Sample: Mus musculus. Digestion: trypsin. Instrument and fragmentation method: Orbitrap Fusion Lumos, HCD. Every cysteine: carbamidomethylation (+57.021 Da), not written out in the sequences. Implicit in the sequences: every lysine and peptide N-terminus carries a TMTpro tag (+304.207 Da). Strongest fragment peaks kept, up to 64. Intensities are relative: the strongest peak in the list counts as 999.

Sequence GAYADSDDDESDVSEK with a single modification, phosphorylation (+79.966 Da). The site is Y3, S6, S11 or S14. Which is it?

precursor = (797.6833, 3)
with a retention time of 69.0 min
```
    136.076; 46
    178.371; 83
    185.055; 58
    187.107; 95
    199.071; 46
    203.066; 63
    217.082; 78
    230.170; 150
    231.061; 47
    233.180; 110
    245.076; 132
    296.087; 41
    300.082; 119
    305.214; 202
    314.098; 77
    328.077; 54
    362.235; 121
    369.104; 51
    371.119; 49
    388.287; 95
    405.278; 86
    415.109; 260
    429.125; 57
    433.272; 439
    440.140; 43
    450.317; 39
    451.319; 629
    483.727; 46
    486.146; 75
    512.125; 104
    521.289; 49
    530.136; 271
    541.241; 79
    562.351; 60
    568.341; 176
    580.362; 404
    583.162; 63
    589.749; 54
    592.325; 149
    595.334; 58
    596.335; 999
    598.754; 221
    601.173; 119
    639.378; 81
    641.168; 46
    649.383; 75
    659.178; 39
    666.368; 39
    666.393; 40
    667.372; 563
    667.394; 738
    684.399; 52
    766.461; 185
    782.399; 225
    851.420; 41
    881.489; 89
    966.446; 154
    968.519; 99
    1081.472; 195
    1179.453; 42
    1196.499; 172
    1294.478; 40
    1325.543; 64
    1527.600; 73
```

The site that agrees with b3+ at 596.335, b4+ at 667.372 and b5+ at 782.399 is S6 and not Y3. The assignment to S6 agrees with y6+ at 968.519, b8+ at 1179.453 and b9+ at 1294.478, while the assignment to S11 does not. S6, not S14, is consistent with y3+ at 667.394, y4+ at 766.461 and y6+ at 968.519. The peptide is GAYADS[Phospho]DDDESDVSEK; the site is S6.

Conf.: 0.99
Annotation: 136.076 Imm-Y, 185.055 int(SD-H2O), 187.107 int(VS), 199.071 int(ES-H2O), 203.066 int(SD), 217.082 int(ES), 231.061 int(DD), 245.076 int(DE), 305.214 intact tag, 362.235 b1+, 405.278 a2+, 433.272 b2+, 451.319 y1+, 562.351 y2-H2O+, 568.341 a3+, 580.362 y2+, 596.335 b3+, 639.378 a4+, 649.383 y3-H2O+, 667.372 b4+, 667.394 y3+, 766.461 y4+, 782.399 b5+, 851.420 b6-H3PO4+, 881.489 y5+, 966.446 b7-H3PO4+, 968.519 y6+, 1081.472 b8-H3PO4+, 1179.453 b8+, 1196.499 b9-H3PO4+, 1294.478 b9+, 1325.543 b10-H3PO4+, 1527.600 b12-H3PO4+